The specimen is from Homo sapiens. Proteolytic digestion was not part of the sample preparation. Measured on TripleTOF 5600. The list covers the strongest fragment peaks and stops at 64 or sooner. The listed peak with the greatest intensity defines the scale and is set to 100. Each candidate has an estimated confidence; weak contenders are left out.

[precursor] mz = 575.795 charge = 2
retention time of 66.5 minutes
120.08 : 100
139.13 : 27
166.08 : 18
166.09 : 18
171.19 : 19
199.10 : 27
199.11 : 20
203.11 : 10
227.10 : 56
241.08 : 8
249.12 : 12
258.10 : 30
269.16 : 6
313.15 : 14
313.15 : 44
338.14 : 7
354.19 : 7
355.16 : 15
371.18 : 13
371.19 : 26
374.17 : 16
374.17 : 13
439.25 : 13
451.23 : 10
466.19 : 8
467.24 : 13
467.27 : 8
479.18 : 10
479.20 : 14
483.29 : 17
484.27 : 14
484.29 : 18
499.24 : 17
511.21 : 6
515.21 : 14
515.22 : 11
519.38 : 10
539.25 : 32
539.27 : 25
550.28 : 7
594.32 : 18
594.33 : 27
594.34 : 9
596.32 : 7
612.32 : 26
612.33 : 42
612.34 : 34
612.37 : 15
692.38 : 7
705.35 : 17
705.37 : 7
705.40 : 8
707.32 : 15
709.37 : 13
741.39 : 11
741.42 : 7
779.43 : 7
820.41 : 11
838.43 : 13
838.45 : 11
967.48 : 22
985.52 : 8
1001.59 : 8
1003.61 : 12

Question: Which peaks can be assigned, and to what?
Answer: 120.08 (immonium F); 166.09 (y1); 241.08 (b2-NH3); 313.15 (y2); 355.16 (int(QPE)); 371.19 (b3); 467.24 (b4-NH3); 484.27 (b4); 539.25 (y4); 594.32 (b5-H2O); 612.33 (b5); 692.38 (b6-NH3); 820.41 (b7-H2O); 838.43 (b7); 967.48 (b8-H2O)

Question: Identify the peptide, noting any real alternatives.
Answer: QEILQPEFF [0.99]

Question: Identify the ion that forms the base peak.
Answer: At m/z 120.08: immonium F, corresponding to the immonium ion of phenylalanine.